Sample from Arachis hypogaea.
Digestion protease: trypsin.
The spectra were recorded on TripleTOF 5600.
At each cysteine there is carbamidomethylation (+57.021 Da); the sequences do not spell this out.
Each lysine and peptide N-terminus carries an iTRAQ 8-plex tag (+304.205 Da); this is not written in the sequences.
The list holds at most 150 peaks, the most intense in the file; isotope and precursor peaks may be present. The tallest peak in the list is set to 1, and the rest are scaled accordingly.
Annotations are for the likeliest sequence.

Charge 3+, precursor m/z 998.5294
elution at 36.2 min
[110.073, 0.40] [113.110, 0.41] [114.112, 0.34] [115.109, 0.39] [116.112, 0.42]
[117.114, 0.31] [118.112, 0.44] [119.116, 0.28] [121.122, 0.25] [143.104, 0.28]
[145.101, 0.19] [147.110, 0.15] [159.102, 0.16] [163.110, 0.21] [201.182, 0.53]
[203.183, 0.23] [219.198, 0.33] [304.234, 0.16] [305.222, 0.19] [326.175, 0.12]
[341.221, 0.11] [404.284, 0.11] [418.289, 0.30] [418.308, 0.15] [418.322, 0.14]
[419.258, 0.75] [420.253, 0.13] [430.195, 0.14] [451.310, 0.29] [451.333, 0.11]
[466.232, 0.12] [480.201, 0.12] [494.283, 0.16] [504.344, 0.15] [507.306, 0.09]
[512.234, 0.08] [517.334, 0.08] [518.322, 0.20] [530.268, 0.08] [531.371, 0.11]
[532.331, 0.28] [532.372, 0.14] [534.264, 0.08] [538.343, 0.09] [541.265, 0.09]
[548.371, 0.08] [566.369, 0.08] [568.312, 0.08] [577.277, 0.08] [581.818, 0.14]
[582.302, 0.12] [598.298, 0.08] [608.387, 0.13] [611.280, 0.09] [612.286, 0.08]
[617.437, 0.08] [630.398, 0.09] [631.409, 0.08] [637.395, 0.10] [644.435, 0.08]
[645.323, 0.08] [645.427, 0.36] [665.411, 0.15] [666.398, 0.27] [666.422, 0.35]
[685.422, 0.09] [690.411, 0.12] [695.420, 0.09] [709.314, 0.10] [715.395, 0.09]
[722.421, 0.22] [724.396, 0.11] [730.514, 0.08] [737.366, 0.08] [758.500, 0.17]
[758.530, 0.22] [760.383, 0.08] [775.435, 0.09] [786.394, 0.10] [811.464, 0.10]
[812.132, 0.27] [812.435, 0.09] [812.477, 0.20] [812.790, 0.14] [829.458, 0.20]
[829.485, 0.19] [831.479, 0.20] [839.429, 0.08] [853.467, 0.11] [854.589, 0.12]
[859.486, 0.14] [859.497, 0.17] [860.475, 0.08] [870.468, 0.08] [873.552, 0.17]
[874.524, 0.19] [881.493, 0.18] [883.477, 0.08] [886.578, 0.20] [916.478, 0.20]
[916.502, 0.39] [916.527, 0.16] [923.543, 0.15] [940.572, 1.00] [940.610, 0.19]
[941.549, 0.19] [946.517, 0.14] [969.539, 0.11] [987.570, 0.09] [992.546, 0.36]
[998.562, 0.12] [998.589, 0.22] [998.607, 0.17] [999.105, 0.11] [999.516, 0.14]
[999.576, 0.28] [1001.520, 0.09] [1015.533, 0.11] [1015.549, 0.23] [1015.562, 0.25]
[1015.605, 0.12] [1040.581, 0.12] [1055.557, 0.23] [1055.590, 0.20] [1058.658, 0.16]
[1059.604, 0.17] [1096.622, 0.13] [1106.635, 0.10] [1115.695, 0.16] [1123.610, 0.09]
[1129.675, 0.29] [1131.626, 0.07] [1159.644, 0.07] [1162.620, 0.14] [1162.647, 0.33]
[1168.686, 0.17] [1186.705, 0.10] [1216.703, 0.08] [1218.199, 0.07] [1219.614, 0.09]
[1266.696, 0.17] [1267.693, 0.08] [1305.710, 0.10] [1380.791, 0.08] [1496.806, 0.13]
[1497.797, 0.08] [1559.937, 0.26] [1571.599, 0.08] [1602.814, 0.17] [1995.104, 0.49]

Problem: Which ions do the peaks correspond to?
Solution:
* 451.310 = y1 +K
* 666.398 = y4 +GGT
* 829.485 = y5 +Y
* 992.546 = y6 +Y
* 916.478 = y14(2+)
* 419.258 = b1 +N
* 518.322 = b2 +V
* 722.421 = b4 +FG
* 859.486 = b5 +H
* 916.502 = b6 +G
* 1015.562 = b7 +V
* 1162.620 = b8 +F
* 581.818 = b8(2+)
* 1602.814 = b12
* 1001.520 = b16(2+)
* 811.464 = y5-18
* 812.435 = y5-17
* 637.395 = a3
* 831.479 = a5
* 987.570 = a7
* 512.234 = internal-PEVDA
* 110.073 = immonium H
* 113.110 = tag reporter
* 114.112 = tag reporter
* 115.109 = tag reporter
* 116.112 = tag reporter
* 117.114 = tag reporter
* 118.112 = tag reporter
* 119.116 = tag reporter
* 121.122 = tag reporter

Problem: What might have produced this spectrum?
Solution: NVFGHGVFPEVDATNLYYGGTK (99%)

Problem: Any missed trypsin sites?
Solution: None.

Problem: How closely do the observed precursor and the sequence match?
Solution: Computed m/z 998.5254, giving +4.0 ppm error.

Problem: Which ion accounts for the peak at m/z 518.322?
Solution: m/z 518.322 represents b2, namely the first 2 residues (NV), charge 1+.